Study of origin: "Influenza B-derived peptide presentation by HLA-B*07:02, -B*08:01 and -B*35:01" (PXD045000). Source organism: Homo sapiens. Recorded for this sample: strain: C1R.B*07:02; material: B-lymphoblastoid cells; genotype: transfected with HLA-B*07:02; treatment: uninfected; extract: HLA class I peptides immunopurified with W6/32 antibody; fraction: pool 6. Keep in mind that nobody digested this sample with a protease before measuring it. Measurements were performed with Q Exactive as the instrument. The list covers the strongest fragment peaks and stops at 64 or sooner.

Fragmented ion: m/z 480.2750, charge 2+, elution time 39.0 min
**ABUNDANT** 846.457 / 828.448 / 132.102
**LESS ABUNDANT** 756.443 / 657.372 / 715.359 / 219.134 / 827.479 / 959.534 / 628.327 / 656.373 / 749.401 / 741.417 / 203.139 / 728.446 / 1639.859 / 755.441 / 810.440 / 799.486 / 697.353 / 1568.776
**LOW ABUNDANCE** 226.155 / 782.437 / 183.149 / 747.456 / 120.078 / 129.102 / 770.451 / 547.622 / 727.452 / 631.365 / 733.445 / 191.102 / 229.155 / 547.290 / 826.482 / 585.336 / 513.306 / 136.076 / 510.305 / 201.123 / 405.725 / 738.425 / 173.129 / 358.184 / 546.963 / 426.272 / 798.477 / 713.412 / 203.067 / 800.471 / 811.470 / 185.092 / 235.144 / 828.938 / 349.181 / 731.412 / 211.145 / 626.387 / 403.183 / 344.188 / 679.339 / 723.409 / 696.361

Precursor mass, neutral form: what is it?
The m/z less the proton mass (1.00728), all multiplied by 2, is 958.535 Da.

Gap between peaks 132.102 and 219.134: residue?
The difference is 87.032, which corresponds to serine (S), residue mass 87.032.

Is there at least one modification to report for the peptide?
No modification to report.

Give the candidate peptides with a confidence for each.
1. IPKSLSDSL | firm

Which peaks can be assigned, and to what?
  132.102 y1+
  219.134 y2+
  749.401 y7+
  846.457 y8+
  211.145 b2+
  426.272 b4+
  626.387 b6+
  741.417 b7+
  828.448 b8+
  201.123 y2-H2O+
  403.183 y4-H2O+
  723.409 b7-H2O+
  810.440 b8-H2O+
  405.725 b8-H2O++
  183.149 a2+
  203.067 internal SD
  226.155 internal PK
  513.306 internal PKSLS
  628.327 internal PKSLSD

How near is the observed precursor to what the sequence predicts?
The error is +2.0 ppm relative to the theoretical m/z of 480.2740.

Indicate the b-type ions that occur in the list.
b2, b4, b6, b7 and b8.

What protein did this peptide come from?
Kinesin-like protein KIF1B (KIF1B, O60333), residues 1522 to 1530.

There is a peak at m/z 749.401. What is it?
The ion observed at m/z 749.401 is y7+. It represents the last 7 residues (KSLSDSL), charge 1+.